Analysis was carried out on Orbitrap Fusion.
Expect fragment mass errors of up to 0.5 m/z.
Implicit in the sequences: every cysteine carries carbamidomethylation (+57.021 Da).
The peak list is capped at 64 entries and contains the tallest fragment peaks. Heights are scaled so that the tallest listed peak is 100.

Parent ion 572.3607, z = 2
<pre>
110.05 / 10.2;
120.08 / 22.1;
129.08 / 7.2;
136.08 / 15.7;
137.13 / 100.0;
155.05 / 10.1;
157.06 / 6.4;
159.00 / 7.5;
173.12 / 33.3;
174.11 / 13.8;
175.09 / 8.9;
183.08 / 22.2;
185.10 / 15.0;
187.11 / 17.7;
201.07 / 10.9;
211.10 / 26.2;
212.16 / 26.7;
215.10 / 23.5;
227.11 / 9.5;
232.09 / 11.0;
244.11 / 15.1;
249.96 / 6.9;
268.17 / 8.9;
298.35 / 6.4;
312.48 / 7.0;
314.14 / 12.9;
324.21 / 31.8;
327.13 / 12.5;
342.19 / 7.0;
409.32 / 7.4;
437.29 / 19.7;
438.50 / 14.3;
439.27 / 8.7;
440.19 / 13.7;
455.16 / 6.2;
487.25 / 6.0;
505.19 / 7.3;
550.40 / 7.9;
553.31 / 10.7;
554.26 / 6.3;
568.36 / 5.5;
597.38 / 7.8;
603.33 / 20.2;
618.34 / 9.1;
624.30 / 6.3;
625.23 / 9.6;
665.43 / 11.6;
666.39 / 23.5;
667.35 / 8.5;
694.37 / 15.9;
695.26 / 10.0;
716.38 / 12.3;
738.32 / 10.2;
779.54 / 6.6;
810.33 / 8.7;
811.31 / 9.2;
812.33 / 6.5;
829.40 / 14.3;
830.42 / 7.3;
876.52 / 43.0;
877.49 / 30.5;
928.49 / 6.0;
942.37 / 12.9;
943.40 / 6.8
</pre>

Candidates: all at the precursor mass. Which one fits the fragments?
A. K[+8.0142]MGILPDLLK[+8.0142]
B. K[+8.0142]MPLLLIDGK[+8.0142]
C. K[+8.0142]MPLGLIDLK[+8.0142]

Select B (K[+8.0142]MPLLLIDGK[+8.0142]). In terms of matched b and y ions, the counts are 5 for A, 11 for B and 7 for C.

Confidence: 0.99
Annotation:
155.05 y1
212.16 y2
327.13 y3
440.19 y4
553.31 y5
666.39 y6
779.54 y7
876.52 y8
268.17 b2
409.32 b7^2
137.13 y1-18
249.96 b2-18
667.35 y6+i
877.49 y8+i